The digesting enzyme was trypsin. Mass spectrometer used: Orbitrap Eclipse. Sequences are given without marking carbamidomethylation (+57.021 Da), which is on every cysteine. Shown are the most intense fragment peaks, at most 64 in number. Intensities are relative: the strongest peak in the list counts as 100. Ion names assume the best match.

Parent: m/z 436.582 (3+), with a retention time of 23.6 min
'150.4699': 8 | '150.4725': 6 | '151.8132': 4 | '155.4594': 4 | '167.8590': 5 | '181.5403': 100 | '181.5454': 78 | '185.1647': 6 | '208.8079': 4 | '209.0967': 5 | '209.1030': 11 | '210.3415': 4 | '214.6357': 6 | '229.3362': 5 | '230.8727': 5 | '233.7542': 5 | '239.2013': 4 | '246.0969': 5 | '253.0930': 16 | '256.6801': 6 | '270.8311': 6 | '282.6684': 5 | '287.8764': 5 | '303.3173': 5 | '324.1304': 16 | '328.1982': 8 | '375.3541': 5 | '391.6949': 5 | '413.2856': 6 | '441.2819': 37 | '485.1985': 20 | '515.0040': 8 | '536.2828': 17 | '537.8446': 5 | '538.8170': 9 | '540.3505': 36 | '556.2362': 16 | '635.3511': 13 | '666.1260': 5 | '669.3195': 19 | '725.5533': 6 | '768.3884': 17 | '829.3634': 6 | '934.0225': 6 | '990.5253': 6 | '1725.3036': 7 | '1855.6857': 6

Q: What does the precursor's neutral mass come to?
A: Multiplying (m/z − 1.00728) by 3 gives a neutral mass of 1306.724 Da.

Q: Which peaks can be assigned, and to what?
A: 485.1985 y4+, 556.2362 y5+, 669.3195 y6+, 768.3884 y7+, 328.1982 b3+, 441.2819 b4+, 540.3505 b5+, 413.2856 a4+, 324.1304 int(AHD)

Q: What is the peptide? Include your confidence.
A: KAQLVVIAHDVD
Confidence: almost certain

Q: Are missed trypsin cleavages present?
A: The peptide has 1, after K1.

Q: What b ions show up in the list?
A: b3, b4 and b5.